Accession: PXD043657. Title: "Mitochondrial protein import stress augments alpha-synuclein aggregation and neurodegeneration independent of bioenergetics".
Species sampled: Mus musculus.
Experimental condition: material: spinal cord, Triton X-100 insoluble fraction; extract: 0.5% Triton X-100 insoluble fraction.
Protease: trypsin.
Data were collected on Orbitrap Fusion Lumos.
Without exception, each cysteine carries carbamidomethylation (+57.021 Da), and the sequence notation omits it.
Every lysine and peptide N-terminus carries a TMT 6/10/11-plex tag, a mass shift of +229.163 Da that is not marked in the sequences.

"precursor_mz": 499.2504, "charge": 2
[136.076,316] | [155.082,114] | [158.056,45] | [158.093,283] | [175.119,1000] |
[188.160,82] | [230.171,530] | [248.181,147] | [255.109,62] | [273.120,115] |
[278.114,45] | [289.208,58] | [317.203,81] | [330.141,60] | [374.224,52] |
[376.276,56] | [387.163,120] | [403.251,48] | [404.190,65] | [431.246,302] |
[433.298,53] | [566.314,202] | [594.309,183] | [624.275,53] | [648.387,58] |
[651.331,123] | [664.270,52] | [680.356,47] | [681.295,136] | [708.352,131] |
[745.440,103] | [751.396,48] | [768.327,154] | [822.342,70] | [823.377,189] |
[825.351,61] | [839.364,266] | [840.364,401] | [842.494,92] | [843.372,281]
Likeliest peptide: SGGYGGDR (confidence 99%)
Modified residues: only the fixed ones
Formula: C38[13C]4H65N12[15N]O15
Error: +3.5 ppm
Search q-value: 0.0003
Peak identities: y1 +R = 175.119, y4 +GGD = 404.190, y6 +GY = 624.275, y7 +G = 681.295, b1 +S = 317.203, b2 +G = 374.224, b3 +G = 431.246, b4 +Y = 594.309, b5 +G = 651.331, b6 +G = 708.352, b7 +D = 823.377, y1-17 = 158.093, y2-17 = 273.120, y3-17 = 330.141, y4-17 = 387.163, y7-17 = 664.270, a1 = 289.208, a3 = 403.251, a4 = 566.314, a6 = 680.356, int GGY = 278.114, immonium Y = 136.076, tag ion = 230.171